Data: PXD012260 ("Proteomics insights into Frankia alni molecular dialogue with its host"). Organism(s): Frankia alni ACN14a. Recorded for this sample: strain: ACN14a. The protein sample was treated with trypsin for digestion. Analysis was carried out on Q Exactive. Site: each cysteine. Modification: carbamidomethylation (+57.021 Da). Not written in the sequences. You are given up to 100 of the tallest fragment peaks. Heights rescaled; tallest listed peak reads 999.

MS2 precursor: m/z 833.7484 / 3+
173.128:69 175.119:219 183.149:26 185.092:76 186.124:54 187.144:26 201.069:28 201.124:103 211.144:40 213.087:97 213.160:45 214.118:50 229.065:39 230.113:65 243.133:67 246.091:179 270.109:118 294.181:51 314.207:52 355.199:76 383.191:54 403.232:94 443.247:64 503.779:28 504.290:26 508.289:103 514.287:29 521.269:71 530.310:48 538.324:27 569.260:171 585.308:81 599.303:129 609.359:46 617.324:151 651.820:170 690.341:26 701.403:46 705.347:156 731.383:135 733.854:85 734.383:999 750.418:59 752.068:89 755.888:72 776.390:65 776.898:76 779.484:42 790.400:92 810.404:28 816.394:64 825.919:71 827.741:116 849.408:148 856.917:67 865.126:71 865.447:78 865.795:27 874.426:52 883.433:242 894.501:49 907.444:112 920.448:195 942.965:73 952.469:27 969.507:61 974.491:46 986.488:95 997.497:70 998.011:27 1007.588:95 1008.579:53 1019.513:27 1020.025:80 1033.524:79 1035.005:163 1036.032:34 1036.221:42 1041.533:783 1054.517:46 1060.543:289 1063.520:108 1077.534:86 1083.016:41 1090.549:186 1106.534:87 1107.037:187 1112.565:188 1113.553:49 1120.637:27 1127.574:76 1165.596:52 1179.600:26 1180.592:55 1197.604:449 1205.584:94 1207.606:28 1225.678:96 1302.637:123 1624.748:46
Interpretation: AGTFEGLRIDHPDGLADPEGYLR (prob. 99%)
Molecular formula: C110H167N31O36 | Monoisotopic mass: 2498.2190 Da | Error: +1.7 ppm | Explained intensity: 49% | Cleavages seen: 13 of 22 | Species: Frankia alni
Peak annotations:
- y1, 175.119
- y4, 508.289
- y6, 734.383
- y7, 849.408
- y8, 920.448
- y9, 1033.524
- y10, 1090.549
- y11, 1205.584
- y12, 1302.637
- y12^2, 651.820
- y18^2, 997.497
- b3, 230.113
- b10, 1060.543
- b11, 1197.604
- b11^2, 599.303
- b13^2, 705.347
- b14^2, 733.854
- b15^2, 790.400
- b16^2, 825.919
- b17^2, 883.433
- b21^2, 1106.534
- b11-H2O, 1179.600
- b11-NH3, 1180.592
- b17-H2O^2, 874.426
- p-H2O^3, 827.741
- internal PD-CO, 185.092
- internal PD, 213.087
- internal PDG, 270.109
- internal PDGL, 383.191
- internal PDGLAD, 569.260
- b21^2 13C, 1107.037